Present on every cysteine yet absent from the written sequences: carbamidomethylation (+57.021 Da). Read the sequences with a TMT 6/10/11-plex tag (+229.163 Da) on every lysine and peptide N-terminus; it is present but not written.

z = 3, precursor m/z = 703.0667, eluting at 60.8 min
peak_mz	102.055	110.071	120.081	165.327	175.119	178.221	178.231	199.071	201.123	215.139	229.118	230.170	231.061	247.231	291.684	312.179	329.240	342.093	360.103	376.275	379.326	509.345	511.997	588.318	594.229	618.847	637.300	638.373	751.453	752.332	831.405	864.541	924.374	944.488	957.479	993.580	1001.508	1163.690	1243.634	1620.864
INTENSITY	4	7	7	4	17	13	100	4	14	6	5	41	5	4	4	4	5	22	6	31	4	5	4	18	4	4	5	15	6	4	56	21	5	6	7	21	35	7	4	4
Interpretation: VGSDQDLGIELLNVLHR (confidence 0.90)
PTMs: only the fixed ones; Molecular formula: C89[13C]4H156N25[15N]O29; Precursor error: +7.0 ppm; Explained intensity: 53%; Precursor neutral mass: 2106.178 Da
Peak annotations: 831.405 is b6; 230.170 is tag ion; 1001.508 is b8; 993.580 is y8; 864.541 is y7; 588.318 is b4; 175.119 is y1; 638.373 is y5; 201.123 is internal-DL-CO; 1163.690 is y10; 110.071 is imm. H; 944.488 is b7; 751.453 is y6; 229.118 is internal-DL; 329.240 is b1; 1243.634 is b10; 102.055 is imm. E; 312.179 is y2

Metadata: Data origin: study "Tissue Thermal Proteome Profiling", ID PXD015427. Derived from Rattus norvegicus. Proteolysis was carried out with trypsin. The measurements used Q Exactive as the mass spectrometer and HCD for fragmentation.